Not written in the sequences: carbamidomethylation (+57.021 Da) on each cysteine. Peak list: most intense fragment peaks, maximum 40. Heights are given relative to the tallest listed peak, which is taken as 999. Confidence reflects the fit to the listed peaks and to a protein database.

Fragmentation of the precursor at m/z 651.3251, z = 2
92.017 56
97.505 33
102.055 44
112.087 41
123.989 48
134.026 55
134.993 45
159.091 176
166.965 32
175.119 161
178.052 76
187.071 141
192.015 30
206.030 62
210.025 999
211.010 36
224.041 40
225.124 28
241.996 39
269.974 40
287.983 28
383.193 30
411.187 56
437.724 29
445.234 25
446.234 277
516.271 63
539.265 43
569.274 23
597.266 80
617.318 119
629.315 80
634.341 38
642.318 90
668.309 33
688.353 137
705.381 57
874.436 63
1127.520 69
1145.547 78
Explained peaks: Imm-E at 102.055, Imm-R-NH3 at 112.087, Imm-W at 159.091, y1 at 175.119, int GE at 187.071, b2 at 225.124, a4 at 383.193, b4 at 411.187, y7-NH3++ at 437.724, y3-NH3 at 445.234, y7++ at 446.234, y4-NH3 at 516.271, y9++ at 539.265, a5 at 569.274, b5 at 597.266, y5-NH3 at 617.318, y5 at 634.341, parent-H2O++ at 642.318, b6 at 668.309, y6-NH3 at 688.353, y6 at 705.381, y7-NH3 at 874.436, b10 at 1127.520
ID: (-17.03)-QLGEWATAMRR (near certain)
Modified residues: cyclisation to pyroglutamate on the N-terminus
Molecular formula: C56H88N18O16S
Mass error: +0.8 ppm
Stretches of unproven order: Q1-L2, G3-E4, T7-R10

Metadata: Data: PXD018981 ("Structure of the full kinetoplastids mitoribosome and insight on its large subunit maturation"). The study's record names Leishmania tarentolae and Trypanosoma cruzi cruzi. enzyme=trypsin. Acquired on Q Exactive.